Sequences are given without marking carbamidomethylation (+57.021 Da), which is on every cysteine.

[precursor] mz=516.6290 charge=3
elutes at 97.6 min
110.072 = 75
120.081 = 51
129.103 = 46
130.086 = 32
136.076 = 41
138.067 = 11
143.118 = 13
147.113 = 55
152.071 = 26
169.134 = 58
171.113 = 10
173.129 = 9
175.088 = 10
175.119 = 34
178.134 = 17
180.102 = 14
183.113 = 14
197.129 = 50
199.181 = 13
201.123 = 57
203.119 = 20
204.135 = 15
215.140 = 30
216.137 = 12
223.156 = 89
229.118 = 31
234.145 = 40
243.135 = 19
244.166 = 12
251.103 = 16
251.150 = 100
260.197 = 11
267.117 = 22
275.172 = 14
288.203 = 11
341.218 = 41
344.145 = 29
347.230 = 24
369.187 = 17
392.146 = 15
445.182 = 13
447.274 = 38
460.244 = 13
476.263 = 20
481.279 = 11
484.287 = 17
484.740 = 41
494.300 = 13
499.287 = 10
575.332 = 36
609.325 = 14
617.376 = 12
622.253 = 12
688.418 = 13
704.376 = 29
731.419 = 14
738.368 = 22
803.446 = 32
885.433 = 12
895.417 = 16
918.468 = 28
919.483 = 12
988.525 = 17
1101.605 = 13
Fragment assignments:
* 147.113 = y1 +K
* 260.197 = y2 +I
* 347.230 = y3 +S
* 484.287 = y4 +H
* 704.376 = y6 +GY
* 988.525 = y9 +GNL
* 1101.605 = y10 +I
* 251.150 = b2 +HL
* 447.274 = b4 +PV
* 617.376 = b6 +IG
* 731.419 = b7 +N
* 129.103 = y1-H2O
* 130.086 = y1-NH3
* 223.156 = a2
* 445.182 = internal-GYHS
* 481.279 = internal-PVIGN
* 110.072 = H immonium
* 136.076 = Y immonium
Peptide candidates:
  HLPVIGNLGYHSIK 99%
Modifications: none; Mass error: +2.0 ppm; Bond coverage: 10 of 13

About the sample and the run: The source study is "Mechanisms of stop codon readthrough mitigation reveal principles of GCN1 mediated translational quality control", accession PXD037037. Species listed for the study: Caenorhabditis elegans and Homo sapiens. Enzyme: trypsin. Instrument: Q Exactive HF, HCD.